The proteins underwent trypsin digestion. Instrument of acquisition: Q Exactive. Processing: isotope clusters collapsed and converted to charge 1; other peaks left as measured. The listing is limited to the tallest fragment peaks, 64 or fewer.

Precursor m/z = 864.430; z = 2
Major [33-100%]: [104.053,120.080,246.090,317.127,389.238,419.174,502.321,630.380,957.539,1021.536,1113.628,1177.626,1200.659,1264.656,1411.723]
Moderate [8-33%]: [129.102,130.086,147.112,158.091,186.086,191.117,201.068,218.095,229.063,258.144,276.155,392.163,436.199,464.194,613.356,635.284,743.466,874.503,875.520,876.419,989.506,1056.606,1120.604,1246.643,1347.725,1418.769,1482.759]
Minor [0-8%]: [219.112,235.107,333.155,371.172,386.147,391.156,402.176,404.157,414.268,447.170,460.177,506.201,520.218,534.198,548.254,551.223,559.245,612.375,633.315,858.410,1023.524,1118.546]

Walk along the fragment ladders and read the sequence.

The precursor at m/z 864.430, charge 2+, has a neutral mass of 1726.845 Da.

For the y series, read from the C-terminus and start from water plus a proton (19.018):
y1 147.112: +128.094 = K
y2 276.155: +129.043 = E
y3 389.238: +113.083 = L/I
y4 502.321: +113.083 = L/I
y5 630.380: +128.059 = Q
y6 743.466: +113.086 = L/I
y7 874.503: +131.037 = M
y8 1021.536: +147.033 = M(+15.99)
y9 1120.604: +99.068 = V
y10 1177.626: +57.022 = G
y11 1264.656: +87.030 = S
y12 1411.723: +147.067 = F
y13 1482.759: +71.036 = A
The last y ion falls 245.09 short of MH+, which corresponds to a mass that would fit M + N

b ions, from the N-terminus, starting at a proton (1.007):
b2 246.090: +245.083 = a mass that would fit M + N
b3 317.127: +71.037 = A
b4 464.194: +147.067 = F
b5 551.223: +87.029 = S

Putting the steps together: <245.083>AFSGVM(ox)MLQLLEK. This is not a full sequence. I and L are not distinguished.

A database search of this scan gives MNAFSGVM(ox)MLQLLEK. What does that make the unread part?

245.083: MN, 245.083 by calculation
The whole peptide comes to 1726.846 Da, against 1726.845 measured.

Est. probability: 0.98
Matched peaks: 147.112 (y1), 276.155 (y2), 389.238 (y3), 502.321 (y4), 630.380 (y5), 743.466 (y6), 874.503 (y7), 1021.536 (y8), 1120.604 (y9), 1177.626 (y10), 1264.656 (y11), 1411.723 (y12), 1482.759 (y13), 246.090 (b2), 317.127 (b3), 464.194 (b4), 551.223 (b5), 129.102 (y1-H2O), 130.086 (y1-NH3), 258.144 (y2-H2O), 613.356 (y5-NH3), 957.539 (y8-CH4SO), 1056.606 (y9-CH4SO), 1113.628 (y10-CH4SO), 1200.659 (y11-CH4SO), 1246.643 (y11-H2O), 1347.725 (y12-CH4SO), 1418.769 (y13-CH4SO), 229.063 (b2-NH3), 447.170 (b4-NH3), 534.198 (b5-NH3), 218.095 (a2), 436.199 (a4), 158.091 (int NA-CO), 186.086 (int NA), 191.117 (int AF-CO), 219.112 (int AF), 235.107 (int FS), 333.155 (int NAF), 392.163 (int M(ox)ML), 104.053 (Imm-M), 120.080 (Imm-F)